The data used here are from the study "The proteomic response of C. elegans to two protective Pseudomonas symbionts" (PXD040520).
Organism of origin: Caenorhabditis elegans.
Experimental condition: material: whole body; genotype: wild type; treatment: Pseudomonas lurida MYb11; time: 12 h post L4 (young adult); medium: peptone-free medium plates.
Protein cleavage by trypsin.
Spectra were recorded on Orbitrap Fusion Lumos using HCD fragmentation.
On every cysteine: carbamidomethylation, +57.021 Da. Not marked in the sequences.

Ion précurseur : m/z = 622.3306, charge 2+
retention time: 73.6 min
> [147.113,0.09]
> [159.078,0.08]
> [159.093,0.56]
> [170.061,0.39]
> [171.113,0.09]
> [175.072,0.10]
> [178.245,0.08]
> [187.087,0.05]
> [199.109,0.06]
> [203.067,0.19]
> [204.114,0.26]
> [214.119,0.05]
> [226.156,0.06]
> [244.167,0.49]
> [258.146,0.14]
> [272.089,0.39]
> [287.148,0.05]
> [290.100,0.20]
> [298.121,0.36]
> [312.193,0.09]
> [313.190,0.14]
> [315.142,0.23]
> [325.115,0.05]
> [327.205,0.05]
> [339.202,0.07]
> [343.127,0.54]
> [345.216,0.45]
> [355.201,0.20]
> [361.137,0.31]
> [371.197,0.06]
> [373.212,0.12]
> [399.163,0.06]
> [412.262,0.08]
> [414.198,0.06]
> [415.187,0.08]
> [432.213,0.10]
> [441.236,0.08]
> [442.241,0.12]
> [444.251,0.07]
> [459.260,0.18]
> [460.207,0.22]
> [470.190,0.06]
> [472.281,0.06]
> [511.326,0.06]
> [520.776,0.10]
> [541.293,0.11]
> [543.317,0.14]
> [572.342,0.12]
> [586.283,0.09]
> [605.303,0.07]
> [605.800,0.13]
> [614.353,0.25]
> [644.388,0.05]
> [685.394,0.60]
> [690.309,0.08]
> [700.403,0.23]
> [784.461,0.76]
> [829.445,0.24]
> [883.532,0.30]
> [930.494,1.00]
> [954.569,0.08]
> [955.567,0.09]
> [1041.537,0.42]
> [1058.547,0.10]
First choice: SDSAVVAAAVEPK 99%
Modified residues: none; Chemical formula: C53H90N14O20; Monoisotopic mass: 1242.6456 Da; Mass error: +0.9 ppm; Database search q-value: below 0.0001; Taxon: Caenorhabditis elegans; Measured neutral mass: 1242.647 Da
Peaks accounted for: y1 at 147.113; SA internal at 159.078; AV internal at 171.113; a2 at 175.072; b2 at 203.067; AAA internal at 214.119; y2-H2O at 226.156; y2 at 244.167; SAV internal at 258.146; b3-H2O at 272.089; b3 at 290.100; VAAA internal at 313.190; b4-H2O at 343.127; y3-H2O at 355.201; b4 at 361.137; AAVE internal at 371.197; y3 at 373.212; a5 at 432.213; b5 at 460.207; y4 at 472.281; y5 at 543.317; y6 at 614.353; y7 at 685.394; y8 at 784.461; y9 at 883.532; y10 at 954.569; y10 13C at 955.567
Probable co-eluting peptide: WQTEGALNPTK/2 at m/z 622.82, with y3 at 345.216; y4 at 459.260; y5 at 572.342; y7 at 700.403; y8 at 829.445; y9 at 930.494; y10 at 1058.547